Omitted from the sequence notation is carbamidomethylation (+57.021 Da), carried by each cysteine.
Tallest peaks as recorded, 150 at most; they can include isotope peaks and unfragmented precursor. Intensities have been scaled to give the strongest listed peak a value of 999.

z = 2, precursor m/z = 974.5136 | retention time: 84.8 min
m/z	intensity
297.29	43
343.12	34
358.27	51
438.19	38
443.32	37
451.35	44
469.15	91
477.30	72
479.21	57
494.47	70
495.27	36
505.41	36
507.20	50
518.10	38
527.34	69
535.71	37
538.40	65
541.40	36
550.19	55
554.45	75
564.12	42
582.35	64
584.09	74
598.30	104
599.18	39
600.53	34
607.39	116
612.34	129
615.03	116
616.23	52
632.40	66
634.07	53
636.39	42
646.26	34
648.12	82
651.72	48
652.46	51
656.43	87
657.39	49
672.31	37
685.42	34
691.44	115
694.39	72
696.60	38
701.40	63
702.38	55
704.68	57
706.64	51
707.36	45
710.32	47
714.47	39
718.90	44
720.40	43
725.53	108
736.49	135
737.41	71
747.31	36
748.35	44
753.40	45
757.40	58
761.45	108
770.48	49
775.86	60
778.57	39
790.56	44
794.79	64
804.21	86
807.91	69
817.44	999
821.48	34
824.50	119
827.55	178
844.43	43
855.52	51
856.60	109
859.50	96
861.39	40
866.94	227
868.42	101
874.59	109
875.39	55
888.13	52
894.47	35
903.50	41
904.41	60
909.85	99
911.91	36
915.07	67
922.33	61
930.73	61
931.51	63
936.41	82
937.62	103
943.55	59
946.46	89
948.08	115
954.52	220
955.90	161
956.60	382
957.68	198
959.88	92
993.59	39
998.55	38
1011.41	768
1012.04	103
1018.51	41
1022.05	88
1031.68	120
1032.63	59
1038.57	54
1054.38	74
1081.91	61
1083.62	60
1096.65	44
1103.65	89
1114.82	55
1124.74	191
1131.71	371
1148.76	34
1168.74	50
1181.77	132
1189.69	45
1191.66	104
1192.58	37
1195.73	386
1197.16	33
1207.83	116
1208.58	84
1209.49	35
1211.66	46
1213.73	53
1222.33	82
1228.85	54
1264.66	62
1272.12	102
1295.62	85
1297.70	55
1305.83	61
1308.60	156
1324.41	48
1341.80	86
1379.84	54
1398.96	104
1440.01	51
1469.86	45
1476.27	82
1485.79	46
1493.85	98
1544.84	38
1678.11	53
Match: VNIQGGAIALGHPLGASGCR - high, 99%
Explained intensity: 39%
Bonds covered: 12 of 19
Observed mass: 1947.013 Da
Residues the ladder does not order: V1-Q4, S17-R20
Explained peaks: y4 = 479.21; y5 = 550.19; y6 = 607.39; y7 = 720.40; y8 = 817.44; y9 = 954.52; y10 = 1011.41; y11 = 1124.74; y12 = 1195.73; y12^2 = 598.30; y13 = 1308.60; y14 = 1379.84; y16 = 1493.85; b8 = 753.40; b9 = 824.50; b10 = 937.62; b12 = 1131.71; b13 = 1228.85; b13^2 = 615.03; b14 = 1341.80; b15 = 1398.96; b16 = 1469.86; y9-H2O = 936.41; y10-H2O = 993.59; b4-NH3 = 438.19; b5-H2O = 494.47; b8-NH3 = 736.49; b13-NH3 = 1211.66; a6 = 541.40; a7 = 612.34; a8 = 725.53; a12 = 1103.65; b8-NH3 iso1 = 737.41

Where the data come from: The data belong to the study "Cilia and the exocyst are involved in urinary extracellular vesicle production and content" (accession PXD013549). Species of origin: Canis lupus familiaris. Conditions of this sample: strain: MDCK; material: extracellular vesicles from conditioned medium; medium: MEM with 5% exosome-depleted FBS; extract: ultracentrifugation pellet, tryptic digest. The peptides come from proteins digested with trypsin. Note that the instrument was LTQ Orbitrap Elite. Fragment m/z values are accurate only to about 0.5.